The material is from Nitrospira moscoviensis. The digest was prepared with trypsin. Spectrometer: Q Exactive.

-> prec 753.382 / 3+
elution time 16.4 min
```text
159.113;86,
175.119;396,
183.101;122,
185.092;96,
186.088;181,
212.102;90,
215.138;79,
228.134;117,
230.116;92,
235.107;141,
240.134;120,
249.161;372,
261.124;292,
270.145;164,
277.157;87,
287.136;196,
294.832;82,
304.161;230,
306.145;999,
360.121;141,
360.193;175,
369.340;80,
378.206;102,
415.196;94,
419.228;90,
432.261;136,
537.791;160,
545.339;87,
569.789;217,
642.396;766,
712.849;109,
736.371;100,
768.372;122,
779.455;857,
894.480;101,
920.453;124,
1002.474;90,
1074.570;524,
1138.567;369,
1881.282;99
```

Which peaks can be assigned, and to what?
175.119: y1, 186.088: GQ internal, 215.138: LT internal, 228.134: VQ internal, 235.107: AY internal, 249.161: YL-CO internal, 277.157: YL internal, 287.136: y2-NH3, 304.161: y2, 306.145: b3, 360.121: PM[Oxidation]D internal, 415.196: QTGQ internal, 419.228: b4, 432.261: y3, 537.791: y9-CH4SO^2, 545.339: y4, 569.789: y9^2, 642.396: y5, 712.849: y12^2, 768.372: y13-NH3^2, 779.455: y6, 894.480: y7, 920.453: y16^2, 1074.570: y9-CH4SO, 1138.567: y9

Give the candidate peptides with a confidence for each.
1) AAYLTSVQTGQPM[Oxidation]DHPLKER 98%

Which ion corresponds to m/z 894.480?
m/z 894.480 = y7; the last 7 residues (DHPLKER), charge 1+.